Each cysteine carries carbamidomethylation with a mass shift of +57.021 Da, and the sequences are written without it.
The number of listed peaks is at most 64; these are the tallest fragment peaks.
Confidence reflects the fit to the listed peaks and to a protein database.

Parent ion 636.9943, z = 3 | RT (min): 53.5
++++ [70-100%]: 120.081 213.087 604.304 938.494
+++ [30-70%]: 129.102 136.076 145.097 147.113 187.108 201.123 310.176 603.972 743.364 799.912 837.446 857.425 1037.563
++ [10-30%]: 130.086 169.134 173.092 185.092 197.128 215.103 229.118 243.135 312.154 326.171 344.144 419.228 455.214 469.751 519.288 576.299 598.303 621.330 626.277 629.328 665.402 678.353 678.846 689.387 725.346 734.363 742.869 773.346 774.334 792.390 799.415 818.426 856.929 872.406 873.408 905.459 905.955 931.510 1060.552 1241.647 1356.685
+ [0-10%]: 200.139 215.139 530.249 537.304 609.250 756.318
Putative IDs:
* VPDIENGFVTGDKQVYK	99%
Modified residues: none | Error: -1.0 ppm | Intensity explained: 76% | Cleavages seen: 14 of 16 | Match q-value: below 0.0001 | Protein: Sushi domain-containing protein (A0A8C4NNZ1) | Protein positions: 212-228 | Observed mass: 1907.961 Da
Fragment assignments: 120.08 immonium F, 129.10 y1-H2O, 130.09 y1-NH3, 136.08 immonium Y, 147.11 y1, 169.13 a2, 185.09 int(PD-CO), 197.13 b2, 201.12 int(VT), 213.09 int(PD), 215.14 int(IE-CO), 229.12 int(DI), 243.14 int(IE), 310.18 y2, 312.15 b3, 326.17 int(PDI), 419.23 y7++, 455.21 int(PDIE), 469.75 y8++, 519.29 y9++, 537.30 y4, 603.97 y16+++, 604.30 y16+++ isotope, 621.33 y11++, 626.28 int(PDIENG), 665.40 y5, 678.35 y12++, 725.35 b7, 734.36 y13-NH3++, 742.87 y13++, 799.42 y14++, 799.91 y14++ isotope, 837.45 y7, 856.93 y15++, 857.43 y15++ isotope, 905.46 y16++, 905.96 y16++ isotope, 938.49 y8, 1037.56 y9, 1241.65 y11
Likely also present: DVEIEISGPSTK, 2+, precursor 637.83. Ions: 215.10 b2, 344.14 b3, 576.30 y6, 689.39 y7, 818.43 y8, 931.51 y9, 1060.55 y10

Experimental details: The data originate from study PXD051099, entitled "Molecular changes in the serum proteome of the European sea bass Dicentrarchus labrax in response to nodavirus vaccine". Sample source (organism): Dicentrarchus labrax. Sample details: material: blood serum. For digestion, trypsin was used. Instrument of acquisition: Orbitrap Exploris 480.